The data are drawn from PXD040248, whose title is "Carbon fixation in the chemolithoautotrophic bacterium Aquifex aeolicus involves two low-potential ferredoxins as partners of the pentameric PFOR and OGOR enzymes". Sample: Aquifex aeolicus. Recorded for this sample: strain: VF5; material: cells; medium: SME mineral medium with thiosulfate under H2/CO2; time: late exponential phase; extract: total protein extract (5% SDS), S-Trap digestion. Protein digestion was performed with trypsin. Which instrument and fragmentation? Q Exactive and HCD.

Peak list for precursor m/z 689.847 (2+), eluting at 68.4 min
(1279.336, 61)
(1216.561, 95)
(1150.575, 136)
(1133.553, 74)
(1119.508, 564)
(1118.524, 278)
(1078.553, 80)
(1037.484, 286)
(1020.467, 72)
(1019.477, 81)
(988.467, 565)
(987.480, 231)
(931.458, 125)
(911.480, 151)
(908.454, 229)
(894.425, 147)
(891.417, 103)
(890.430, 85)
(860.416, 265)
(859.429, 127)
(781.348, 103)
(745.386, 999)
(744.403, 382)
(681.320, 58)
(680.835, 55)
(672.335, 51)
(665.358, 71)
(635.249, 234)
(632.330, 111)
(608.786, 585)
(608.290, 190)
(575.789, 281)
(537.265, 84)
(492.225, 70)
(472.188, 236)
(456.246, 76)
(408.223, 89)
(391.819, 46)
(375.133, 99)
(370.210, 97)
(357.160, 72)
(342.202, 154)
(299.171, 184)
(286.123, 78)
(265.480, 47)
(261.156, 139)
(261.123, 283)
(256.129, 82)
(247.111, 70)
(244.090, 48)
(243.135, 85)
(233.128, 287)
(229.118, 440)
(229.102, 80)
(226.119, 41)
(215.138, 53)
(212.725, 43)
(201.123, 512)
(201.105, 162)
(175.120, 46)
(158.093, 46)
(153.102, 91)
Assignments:
m/z 201.123: a2+
m/z 229.118: b2+
m/z 261.156: y2+
m/z 342.202: b3+
m/z 408.223: y3+
m/z 537.265: y4+
m/z 575.789: y9++
m/z 632.330: y10++
m/z 665.358: y5+
m/z 680.835: p-H2O++
m/z 890.430: y7-H2O+
m/z 891.417: y7-NH3+
m/z 908.454: y7+
m/z 1019.477: y8-H2O+
m/z 1020.467: y8-NH3+
m/z 1037.484: y8+
m/z 1118.524: b9+
m/z 1133.553: y9-NH3+
m/z 1150.575: y9+
Interpretation: DLLENEKEFNK [99%]
Mods: none
Molecular formula: C60H95N15O22
Matched intensity: 31%
Protein: NADH-quinone oxidoreductase subunit C/D 1 (nuoC1, O66826)
Measured neutral mass: 1377.679 Da
Order not shown by the fragments: N5-E6, N10-K11
Probably co-isolated: YPMGADPTGQVSR [z=2] - y1+ 175.120, b2+ 261.123, b6+ 635.249, y7+ 744.403, y8+ 859.429, y10+ 987.480